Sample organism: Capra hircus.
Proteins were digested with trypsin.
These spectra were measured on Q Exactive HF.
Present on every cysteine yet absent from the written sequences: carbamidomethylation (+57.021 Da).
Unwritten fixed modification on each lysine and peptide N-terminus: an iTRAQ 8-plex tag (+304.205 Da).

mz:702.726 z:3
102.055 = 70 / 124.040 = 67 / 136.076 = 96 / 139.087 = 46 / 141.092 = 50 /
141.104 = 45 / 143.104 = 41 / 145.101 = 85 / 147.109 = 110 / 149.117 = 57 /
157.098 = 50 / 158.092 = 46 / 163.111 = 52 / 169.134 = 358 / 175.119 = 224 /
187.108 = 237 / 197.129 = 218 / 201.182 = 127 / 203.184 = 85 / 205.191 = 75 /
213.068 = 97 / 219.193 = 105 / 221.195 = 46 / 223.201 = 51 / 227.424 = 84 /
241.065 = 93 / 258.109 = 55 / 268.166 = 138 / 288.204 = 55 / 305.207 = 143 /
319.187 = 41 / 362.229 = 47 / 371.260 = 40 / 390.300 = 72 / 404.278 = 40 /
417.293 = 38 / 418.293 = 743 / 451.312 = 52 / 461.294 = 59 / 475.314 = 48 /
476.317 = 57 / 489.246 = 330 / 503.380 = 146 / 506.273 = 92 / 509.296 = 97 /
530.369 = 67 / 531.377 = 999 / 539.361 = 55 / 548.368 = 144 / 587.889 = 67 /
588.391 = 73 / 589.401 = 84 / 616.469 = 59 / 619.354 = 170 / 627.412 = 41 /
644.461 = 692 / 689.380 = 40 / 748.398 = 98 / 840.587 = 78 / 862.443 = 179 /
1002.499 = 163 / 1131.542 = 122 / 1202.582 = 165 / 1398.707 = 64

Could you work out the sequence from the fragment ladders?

A precursor at m/z 702.726 with charge 3+ means a neutral mass of 2105.156 Da.

y ladder (C-terminus first), start = water + proton (19.018):
y1 175.119: +156.101 = R
y2 288.204: +113.085 = L/I
y 506.273: +218.069 = a mass that would fit A + M(+15.99), or M + S
y 619.354: +113.081 = L/I
y 748.398: +129.044 = E
y 862.443: +114.045 = N
Between the last y ion and the whole peptide (MH+): 1243.72 = a stretch that the mass alone does not identify

b ladder (N-terminus first), start = proton (1.007):
b1 418.293: +417.286 = L/I with the terminal +304.21
b2 531.377: +113.084 = L/I
b3 644.461: +113.084 = L/I
b5 840.587: +196.126 = a mass that would fit P + V

Across the two ladders, b 840.587 to the complement of y 862.443: 404.14 = a stretch that the mass alone does not identify

From these steps alone: LLL{196.126}{404.14}NEL{218.069}LR. Mass does not tell L from I, so L stands for either.

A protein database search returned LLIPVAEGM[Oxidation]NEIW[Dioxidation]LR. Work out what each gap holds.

The gap of 196.126 is PV, calculated 196.121.
The gap of 404.14 is AEGM[Oxidation], calculated 404.137.
The gap of 218.069 is W[Dioxidation], calculated 218.069.
The peptide's calculated mass is 2105.150 Da.

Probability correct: 90%
Fragment ions:
175.119 → y_1
288.204 → y_2
506.273 → y_3
619.354 → y_4
748.398 → y_5
862.443 → y_6
418.293 → b_1
531.377 → b_2
644.461 → b_3
840.587 → b_5
158.092 → y_1-NH3
489.246 → y_3-NH3
1002.499 → y_8-CH4SO
1131.542 → y_9-CH4SO
1202.582 → y_10-CH4SO
1398.707 → y_12-CH4SO
390.300 → a_1
503.380 → a_2
616.469 → a_3
169.134 → internal PV-CO
197.129 → internal PV
258.109 → internal AEG
268.166 → internal PVA
102.055 → imm. E